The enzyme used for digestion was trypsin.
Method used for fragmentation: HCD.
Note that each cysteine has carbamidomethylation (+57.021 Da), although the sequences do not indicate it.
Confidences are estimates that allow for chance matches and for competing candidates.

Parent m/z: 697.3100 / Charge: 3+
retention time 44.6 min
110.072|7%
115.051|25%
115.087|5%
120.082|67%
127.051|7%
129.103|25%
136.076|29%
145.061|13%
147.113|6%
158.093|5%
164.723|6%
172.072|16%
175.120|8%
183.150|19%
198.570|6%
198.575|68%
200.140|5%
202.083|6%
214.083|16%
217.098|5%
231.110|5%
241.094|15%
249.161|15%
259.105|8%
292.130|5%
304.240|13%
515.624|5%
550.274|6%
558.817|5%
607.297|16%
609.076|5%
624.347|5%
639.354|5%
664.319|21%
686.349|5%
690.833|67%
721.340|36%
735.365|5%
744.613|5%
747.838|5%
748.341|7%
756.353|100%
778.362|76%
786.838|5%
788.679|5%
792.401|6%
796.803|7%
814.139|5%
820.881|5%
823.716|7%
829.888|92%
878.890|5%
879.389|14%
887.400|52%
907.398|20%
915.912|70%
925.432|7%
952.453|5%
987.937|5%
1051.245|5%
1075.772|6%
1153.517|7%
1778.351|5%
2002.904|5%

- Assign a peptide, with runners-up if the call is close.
  GGGSGNFM(ox)GRGGNFGGGGGNFGR - almost certain, 99%

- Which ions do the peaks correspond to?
  175.12 = y1; 550.27 = y5; 607.30 = y6; 664.32 = y7; 721.34 = y8; 778.36 = y9; 925.43 = y10; 1153.52 = y13; 115.05 = b2; 172.07 = b3; 259.11 = b4; 158.09 = y1-NH3; 879.39 = y18-NH3++; 241.09 = b4-H2O; 231.11 = a4; 202.08 = internal GGS; 120.08 = imm(F)

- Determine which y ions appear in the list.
  y1, y5, y6, y7, y8, y9, y10 and y13.

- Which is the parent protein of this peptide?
  Heterogeneous nuclear ribonucleoprotein A3 (HNRNPA3, P51991), residues 217 to 239.

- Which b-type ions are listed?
  b2, b3 and b4.

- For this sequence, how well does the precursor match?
  That is an error of +7.1 ppm, since the calculated m/z is 697.3050.